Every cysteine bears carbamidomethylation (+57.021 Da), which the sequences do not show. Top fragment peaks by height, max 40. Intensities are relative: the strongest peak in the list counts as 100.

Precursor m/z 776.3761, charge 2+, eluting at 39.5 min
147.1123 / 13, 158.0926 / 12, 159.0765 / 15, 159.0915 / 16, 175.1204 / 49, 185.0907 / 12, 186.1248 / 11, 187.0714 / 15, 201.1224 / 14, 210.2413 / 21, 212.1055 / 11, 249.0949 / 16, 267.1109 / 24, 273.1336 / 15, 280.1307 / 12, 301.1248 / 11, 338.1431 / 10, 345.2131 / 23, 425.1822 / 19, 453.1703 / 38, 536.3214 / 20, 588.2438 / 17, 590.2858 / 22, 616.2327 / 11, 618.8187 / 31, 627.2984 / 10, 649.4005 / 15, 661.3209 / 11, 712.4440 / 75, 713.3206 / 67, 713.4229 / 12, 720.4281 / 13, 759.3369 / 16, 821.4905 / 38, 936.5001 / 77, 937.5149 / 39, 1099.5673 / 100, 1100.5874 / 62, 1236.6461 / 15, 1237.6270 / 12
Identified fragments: y(1) +R (175.12) | y(4) +LFT (536.32) | y(5) +I (649.40) | y(6) +A (720.43) | y(7) +T (821.49) | y(8) +D (936.50) | y(9) +Y (1099.57) | y(10) +H (1236.65) | y(10)^2+ (618.82) | b(2) +DA (187.07) | b(4) +EH (453.17) | b(5) +Y (616.23) | y(1)-17 (158.09) | a(2) (159.08) | int AEH (338.14)
Candidate: DAEHYDTAILFTR (99%)
Elemental formula: C69H102N18O23
Precursor mass error: +0.7 ppm
Bonds covered: 9 of 12
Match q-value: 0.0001
From protein: A disintegrin and metalloproteinase with thrombospondin motifs 1 (ADAMTS1, Q9UHI8)
Residues: 346-358
Residues whose order the peaks leave open: D1-A2, L10-T12

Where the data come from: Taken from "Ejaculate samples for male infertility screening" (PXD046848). The sample comes from Homo sapiens. Digestion enzyme: trypsin. Analysis was carried out on Q Exactive HF.